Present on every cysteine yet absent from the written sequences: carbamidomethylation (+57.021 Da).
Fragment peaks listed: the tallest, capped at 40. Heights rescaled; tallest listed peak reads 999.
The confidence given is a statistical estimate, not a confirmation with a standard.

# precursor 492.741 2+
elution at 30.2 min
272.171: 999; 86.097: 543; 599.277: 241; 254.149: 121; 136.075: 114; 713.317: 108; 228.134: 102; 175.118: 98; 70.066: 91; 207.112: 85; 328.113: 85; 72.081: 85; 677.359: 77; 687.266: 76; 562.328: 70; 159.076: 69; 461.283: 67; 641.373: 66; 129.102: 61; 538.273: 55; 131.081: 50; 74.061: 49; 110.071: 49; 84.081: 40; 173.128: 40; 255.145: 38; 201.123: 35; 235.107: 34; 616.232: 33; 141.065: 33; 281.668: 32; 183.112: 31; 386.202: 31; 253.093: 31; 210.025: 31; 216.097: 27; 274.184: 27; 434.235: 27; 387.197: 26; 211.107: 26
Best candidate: ASLNPDDPR
Confidence: almost certain, 99%
Modifications: none
Calculated monoisotopic mass: 983.4672 Da
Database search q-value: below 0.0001
Protein match: GntR family transcriptional regulator (RAM_45035, A0A9R0UDZ6)
Position in protein: 2-10
Marked peaks:
175.118	y1
272.171	y2
387.197	y3
599.277	y5
159.076	b2
386.202	b4
255.145	y2-NH3
141.065	b2-H2O
254.149	b3-H2O
131.081	a2
173.128	internal SL-CO
183.112	internal SL-H2O
201.123	internal SL
228.134	internal LN
328.113	internal PDD
70.066	immonium P
86.097	immonium L/I

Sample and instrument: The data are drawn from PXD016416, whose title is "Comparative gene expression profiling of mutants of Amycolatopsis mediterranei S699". Sample: Amycolatopsis mediterranei S699. The sample: material: cells. enzyme=trypsin. The data come from Q Exactive.